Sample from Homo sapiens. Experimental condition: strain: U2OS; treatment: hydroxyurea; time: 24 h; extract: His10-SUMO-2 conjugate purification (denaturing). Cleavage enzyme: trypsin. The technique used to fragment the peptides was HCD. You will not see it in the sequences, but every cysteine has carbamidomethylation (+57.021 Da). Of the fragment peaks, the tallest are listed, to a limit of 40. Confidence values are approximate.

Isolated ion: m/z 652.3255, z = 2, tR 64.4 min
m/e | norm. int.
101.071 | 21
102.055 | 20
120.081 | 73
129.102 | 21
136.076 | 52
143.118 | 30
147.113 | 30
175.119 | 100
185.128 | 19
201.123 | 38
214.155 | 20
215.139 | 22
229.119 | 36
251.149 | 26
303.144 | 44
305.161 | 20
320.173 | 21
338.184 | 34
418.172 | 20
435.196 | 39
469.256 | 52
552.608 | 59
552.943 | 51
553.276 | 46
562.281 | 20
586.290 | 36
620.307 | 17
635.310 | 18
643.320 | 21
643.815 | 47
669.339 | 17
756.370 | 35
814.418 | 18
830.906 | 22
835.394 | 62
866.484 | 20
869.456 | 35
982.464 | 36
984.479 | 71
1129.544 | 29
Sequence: YRDISAEFFR [0.99]
Elemental formula: C60H86N16O17
Error: +0.6 ppm
Protein: E3 ubiquitin-protein ligase Topors (TOPORS, Q9NS56)
Residues: 278-287
Organism: Homo sapiens
Marked peaks:
102.055	Imm-E
120.081	Imm-F
136.076	Imm-Y
175.119	y1
201.123	int. IS
229.119	int. DI
303.144	b2-NH3
305.161	y2-NH3
320.173	b2
418.172	b3-NH3
435.196	b3
469.256	y3
562.281	y9-NH3(2+)
635.310	b5
643.320	p-H2O(2+)
643.815	p-NH3(2+)
669.339	y5
756.370	y6
835.394	b7
869.456	y7
982.464	b8
984.479	y8
1129.544	b9